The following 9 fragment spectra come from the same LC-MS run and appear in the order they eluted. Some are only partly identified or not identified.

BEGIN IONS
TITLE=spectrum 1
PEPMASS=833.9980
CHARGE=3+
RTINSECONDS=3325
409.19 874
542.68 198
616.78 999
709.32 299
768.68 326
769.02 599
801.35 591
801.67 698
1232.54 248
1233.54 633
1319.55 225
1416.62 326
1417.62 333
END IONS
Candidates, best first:
  RNSS(+79.97)PSS(+79.97)AHPSPQTNC(+57.02)QNSQR, very weak
  RNS(+79.97)S(+79.97)PSSAHPSPQTNC(+57.02)QNSQR, very weak
  RNSS(+79.97)PS(+79.97)SAHPSPQTNC(+57.02)QNSQR, very weak
  RNSSPS(+79.97)S(+79.97)AHPSPQTNC(+57.02)QNSQR, very weak
Matched peaks, assuming the first: 1232.54 y(10); 616.78 y(10)++; 1319.55 y(11) +S; 1416.62 y(12) +P; 542.68 b(9)++; 801.35 precursor-H3PO4+++; 1417.62 y(12) isotope

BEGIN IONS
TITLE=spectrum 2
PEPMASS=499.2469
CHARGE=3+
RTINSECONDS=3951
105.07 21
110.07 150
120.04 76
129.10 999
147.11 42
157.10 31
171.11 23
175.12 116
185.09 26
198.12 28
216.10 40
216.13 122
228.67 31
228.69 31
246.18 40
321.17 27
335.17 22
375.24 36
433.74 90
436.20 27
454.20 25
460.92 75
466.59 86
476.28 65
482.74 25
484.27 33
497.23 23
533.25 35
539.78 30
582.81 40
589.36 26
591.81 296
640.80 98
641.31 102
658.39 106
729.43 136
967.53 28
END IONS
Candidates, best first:
  SKSQTHAS(+79.97)LTSLR, very strong
Molecular formula: C58H103N20O24P
Matched peaks: 175.12 y(1) +R; 375.24 y(3) +SL; 476.28 y(4) +T; 589.36 y(5) +L; 482.74 y(8)++ +HAS(+79.97); 533.25 y(9)++ +T; 640.80 y(11)++ +SQ; 216.13 b(2) +SK; 335.17 b(6)++; 658.39 y(6)-H3PO4; 729.43 y(7)-H3PO4; 433.74 y(8)-H3PO4++; 967.53 y(9)-H3PO4; 484.27 y(9)-H3PO4++; 591.81 y(11)-H3PO4++; 198.12 b(2)-H2O; 466.59 precursor-H3PO4+++; 216.10 internal-SQ; 454.20 internal-SQTH; 110.07 Imm-H; 641.31 y(11)++ isotope

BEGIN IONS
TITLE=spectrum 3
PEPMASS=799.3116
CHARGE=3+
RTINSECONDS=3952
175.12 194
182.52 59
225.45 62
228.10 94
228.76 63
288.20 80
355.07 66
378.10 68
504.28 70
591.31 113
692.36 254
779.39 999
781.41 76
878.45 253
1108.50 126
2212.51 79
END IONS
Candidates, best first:
  GDTENRS(+79.97)DGEM(+15.99)DDVSTSSEIR, weak
  GDT(+79.97)ENRSDGEM(+15.99)DDVSTSSEIR, very weak
Protein match: Cullin-4 (cul-4, Q17392); Position in protein: 40-60
Matched peaks, assuming the first: 175.12 y(1) +R; 288.20 y(2) +I; 504.28 y(4) +SE; 591.31 y(5) +S; 692.36 y(6) +T; 779.39 y(7) +S; 878.45 y(8) +V; 1108.50 y(10) +DD; 378.10 internal-M(+15.99)DD

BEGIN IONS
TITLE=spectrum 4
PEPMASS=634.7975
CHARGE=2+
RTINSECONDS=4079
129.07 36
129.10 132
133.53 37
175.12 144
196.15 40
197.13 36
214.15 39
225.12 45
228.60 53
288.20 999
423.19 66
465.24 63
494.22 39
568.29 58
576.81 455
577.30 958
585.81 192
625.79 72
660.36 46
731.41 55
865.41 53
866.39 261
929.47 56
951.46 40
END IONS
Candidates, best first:
  QLS(+79.97)EAKEDLR, very strong
Molecular formula: C49H86N15O22P; Protein match: PHD-type domain-containing protein (CELE_F53H1.4, O45075); Position in protein: 1102-1111
Matched peaks: 175.12 y(1) +R; 288.20 y(2) +L; 660.36 y(5) +KED; 731.41 y(6) +A; 929.47 y(8)-H3PO4; 465.24 y(8)-H3PO4++; 225.12 b(2)-NH3; 214.15 a(2); 585.81 precursor-H3PO4++; 625.79 precursor-H2O++

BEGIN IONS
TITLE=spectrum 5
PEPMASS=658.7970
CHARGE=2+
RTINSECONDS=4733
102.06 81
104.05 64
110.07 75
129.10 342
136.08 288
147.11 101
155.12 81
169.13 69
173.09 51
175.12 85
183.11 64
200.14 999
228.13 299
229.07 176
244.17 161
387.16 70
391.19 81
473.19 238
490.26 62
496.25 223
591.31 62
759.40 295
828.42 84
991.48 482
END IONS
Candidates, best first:
  NIYS(+79.97)PATVSER, very strong
Molecular formula: C53H86N15O22P; Protein match: Bromo domain-containing protein (bet-2, Q20947); Position in protein: 830-840
Matched peaks: 175.12 y(1) +R; 490.26 y(4) +VSE; 591.31 y(5) +T; 759.40 y(7) +PA; 228.13 b(2) +NI; 391.19 b(3) +Y; 991.48 y(9)-H3PO4; 496.25 y(9)-H3PO4++; 828.42 b(8)-H3PO4; 200.14 a(2); 173.09 internal-AT; 102.06 Imm-E; 136.08 Imm-Y

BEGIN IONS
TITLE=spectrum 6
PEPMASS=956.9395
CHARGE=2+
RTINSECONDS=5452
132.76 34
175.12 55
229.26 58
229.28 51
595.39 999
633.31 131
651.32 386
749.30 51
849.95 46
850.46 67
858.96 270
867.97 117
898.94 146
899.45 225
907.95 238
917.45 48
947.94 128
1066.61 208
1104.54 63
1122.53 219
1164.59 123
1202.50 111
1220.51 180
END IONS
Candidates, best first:
  ENPRAT(+79.97)PQYT(+79.97)PPLIR, weak
Matched peaks: 175.12 y(1) +R; 595.39 y(5); 1164.59 y(9); 749.30 b(6); 1066.61 y(9)-H3PO4; 651.32 b(6)-H3PO4; 1220.51 b(10)-H3PO4; 907.95 precursor-H3PO4++; 947.94 precursor-H2O++

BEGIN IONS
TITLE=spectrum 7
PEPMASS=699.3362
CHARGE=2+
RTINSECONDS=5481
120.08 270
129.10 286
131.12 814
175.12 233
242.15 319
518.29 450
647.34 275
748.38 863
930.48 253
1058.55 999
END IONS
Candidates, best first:
  LQQS(+79.97)LTELTER, very strong
Molecular formula: C55H97N16O24P; Protein match: Fibronectin type-III domain-containing protein (let-805, Q9UB28); Position in protein: 4120-4130
Matched peaks: 175.12 y(1) +R; 518.29 y(4) +LTE; 647.34 y(5) +E; 748.38 y(6) +T; 242.15 b(2) +LQ; 930.48 y(8)-H3PO4; 1058.55 y(9)-H3PO4

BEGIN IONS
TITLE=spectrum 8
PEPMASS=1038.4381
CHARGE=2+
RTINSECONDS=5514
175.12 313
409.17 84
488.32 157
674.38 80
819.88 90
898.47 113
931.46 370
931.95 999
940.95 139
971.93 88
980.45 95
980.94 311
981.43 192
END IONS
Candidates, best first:
  QLS(+79.97)DLSSS(+79.97)AESHADTVIR, very weak
  QLSDLSS(+79.97)S(+79.97)AESHADTVIR, very weak
  QLSDLS(+79.97)SS(+79.97)AESHADTVIR, very weak
  QLSDLS(+79.97)S(+79.97)SAESHADTVIR, very weak
Matched peaks, assuming the first: 175.12 y(1) +R; 488.32 y(4) +TVI; 674.38 y(6) +AD; 898.47 y(8) +SH

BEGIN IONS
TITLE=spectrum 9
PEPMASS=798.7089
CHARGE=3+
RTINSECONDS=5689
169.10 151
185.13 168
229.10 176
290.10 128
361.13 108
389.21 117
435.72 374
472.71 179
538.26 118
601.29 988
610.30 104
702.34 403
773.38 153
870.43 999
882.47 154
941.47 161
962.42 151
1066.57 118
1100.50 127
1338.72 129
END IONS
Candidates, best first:
  ALT(+79.97)PIDTTSLASSDAPATPDQNK, weak
  ALTPIDT(+79.97)TSLASSDAPATPDQNK, very weak
  ALTPIDTTS(+79.97)LASSDAPATPDQNK, very weak
  ALTPIDTT(+79.97)SLASSDAPATPDQNK, very weak
Protein match: Amphiphysin (amph-1, Q21004); Position in protein: 247-269
Matched peaks, assuming the first: 389.21 y(3) +QNK; 601.29 y(5) +PD; 702.34 y(6) +T; 773.38 y(7) +A; 870.43 y(8) +P; 435.72 y(8)++; 941.47 y(9) +A; 185.13 b(2) +AL; 882.47 b(9)-H3PO4; 962.42 b(9)-H2O; 169.10 internal-AP; 290.10 internal-SSD; 361.13 internal-ASSD

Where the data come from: Origin (species): Caenorhabditis elegans. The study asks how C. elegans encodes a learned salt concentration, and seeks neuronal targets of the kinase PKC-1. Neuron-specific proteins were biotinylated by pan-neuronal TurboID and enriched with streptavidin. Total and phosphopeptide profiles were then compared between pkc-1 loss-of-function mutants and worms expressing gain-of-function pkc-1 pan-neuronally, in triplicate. Young adult worms sonicated in PTS buffer; biotinylated proteins enriched on streptavidin agarose; reduced, alkylated, trypsin digested, detergent removed, C18 desalted. Recorded for this sample: material: whole animals, neuronal proteins labelled by TurboID; genotype: pan-neuronal pkc-1(A160E) gain of function; pan-neuronal TurboID; time: young adult; extract: streptavidin-enriched proteins, phosphopeptides. For digestion, trypsin was used. Recorded with HCD fragmentation (instrument: Q Exactive HF).